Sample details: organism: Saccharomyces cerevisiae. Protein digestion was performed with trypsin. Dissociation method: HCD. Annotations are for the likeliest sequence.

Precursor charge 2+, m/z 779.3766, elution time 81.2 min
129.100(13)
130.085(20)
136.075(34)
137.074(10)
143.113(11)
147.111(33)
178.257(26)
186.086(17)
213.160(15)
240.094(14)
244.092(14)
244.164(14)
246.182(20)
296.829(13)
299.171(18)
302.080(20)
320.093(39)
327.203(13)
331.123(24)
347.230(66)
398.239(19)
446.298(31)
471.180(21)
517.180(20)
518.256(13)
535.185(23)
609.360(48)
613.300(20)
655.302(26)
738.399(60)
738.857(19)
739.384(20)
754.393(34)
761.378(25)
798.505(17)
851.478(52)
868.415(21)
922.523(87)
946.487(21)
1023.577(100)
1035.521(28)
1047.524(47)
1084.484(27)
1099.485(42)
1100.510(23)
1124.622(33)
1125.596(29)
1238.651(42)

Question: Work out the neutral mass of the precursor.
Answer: Applying (m/z − 1.00728) × 2 yields 1556.739 Da.

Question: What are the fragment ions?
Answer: 147.111 = y1+, 246.182 = y2+, 347.230 = y3+, 446.298 = y4+, 609.360 = y5+, 738.399 = y6+, 851.478 = y7+, 922.523 = y8+, 1023.577 = y9+, 1124.622 = y10+, 1238.651 = y11+, 320.093 = b3+, 535.185 = b5+, 130.085 = y1-NH3+, 302.080 = b3-H2O+, 517.180 = b5-H2O+, 136.075 = Y immonium

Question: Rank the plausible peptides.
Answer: DGM[+15.9949]NTTALEYVTVK
Conf.: 0.99